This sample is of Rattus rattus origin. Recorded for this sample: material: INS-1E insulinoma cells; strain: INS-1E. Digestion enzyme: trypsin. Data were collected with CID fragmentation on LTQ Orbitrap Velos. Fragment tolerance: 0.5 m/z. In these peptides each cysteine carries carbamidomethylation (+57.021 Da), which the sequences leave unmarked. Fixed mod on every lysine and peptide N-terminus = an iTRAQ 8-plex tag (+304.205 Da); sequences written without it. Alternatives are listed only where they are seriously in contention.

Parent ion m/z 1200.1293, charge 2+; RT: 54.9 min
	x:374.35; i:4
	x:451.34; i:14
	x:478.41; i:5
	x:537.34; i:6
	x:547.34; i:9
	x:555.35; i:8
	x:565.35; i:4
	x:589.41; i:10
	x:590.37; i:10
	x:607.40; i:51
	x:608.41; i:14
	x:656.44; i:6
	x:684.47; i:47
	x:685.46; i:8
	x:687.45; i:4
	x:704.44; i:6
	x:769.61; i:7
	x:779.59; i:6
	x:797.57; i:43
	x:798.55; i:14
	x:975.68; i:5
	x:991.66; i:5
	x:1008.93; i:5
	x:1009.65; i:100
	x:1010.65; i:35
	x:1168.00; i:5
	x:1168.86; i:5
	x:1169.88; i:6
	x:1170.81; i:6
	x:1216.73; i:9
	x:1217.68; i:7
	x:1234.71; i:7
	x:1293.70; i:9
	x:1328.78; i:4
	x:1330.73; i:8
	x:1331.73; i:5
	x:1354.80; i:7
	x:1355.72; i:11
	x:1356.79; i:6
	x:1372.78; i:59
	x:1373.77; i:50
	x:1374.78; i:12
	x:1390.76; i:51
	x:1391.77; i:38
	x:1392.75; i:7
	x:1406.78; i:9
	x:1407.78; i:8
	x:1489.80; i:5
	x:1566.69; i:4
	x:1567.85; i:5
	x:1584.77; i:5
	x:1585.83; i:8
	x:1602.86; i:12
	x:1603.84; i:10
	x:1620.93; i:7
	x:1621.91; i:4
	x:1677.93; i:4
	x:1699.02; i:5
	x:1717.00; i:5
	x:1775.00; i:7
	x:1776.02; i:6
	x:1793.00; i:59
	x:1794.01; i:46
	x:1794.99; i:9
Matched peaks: 478.41 = y3+, 537.34 = b2-H2O+, 555.35 = b2+, 589.41 = y4-H2O+, 607.40 = y4+, 608.41 = y4+ M+1, 656.44 = a3+, 684.47 = b3+, 685.46 = b3+ M+1, 704.44 = y5-H2O+, 769.61 = a4+, 797.57 = b4+, 798.55 = b4+ M+1, 975.68 = y8-H2O+, 991.66 = b6-H2O+, 1009.65 = b6+, 1010.65 = b6+ M+1, 1293.70 = b9+, 1390.76 = y12+, 1391.77 = y12+ M+1, 1406.78 = b10+, 1407.78 = b10+ M+1, 1489.80 = b11-H2O+, 1585.83 = y14-NH3+, 1602.86 = y14+, 1603.84 = y14+ M+1, 1620.93 = b12+, 1621.91 = b12+ M+1, 1677.93 = b13+, 1699.02 = y15-NH3+, 1775.00 = b14-H2O+, 1793.00 = b14+, 1794.01 = b14+ M+1
Assignment: SYELPDGQVITIGN[Deamidated]ERFR
Assignment confidence: 0.99
Could also be: nothing close
PTMs: deamidation on N14 | Chemical formula: C99[13C]7H167N28[15N]O34 | Error: +0.2 ppm | Cleavages seen: 10 of 17 | Order not fixed by the main ion series: S1-Y2, P5-D6, G7-V9, T11-I12, R16-R18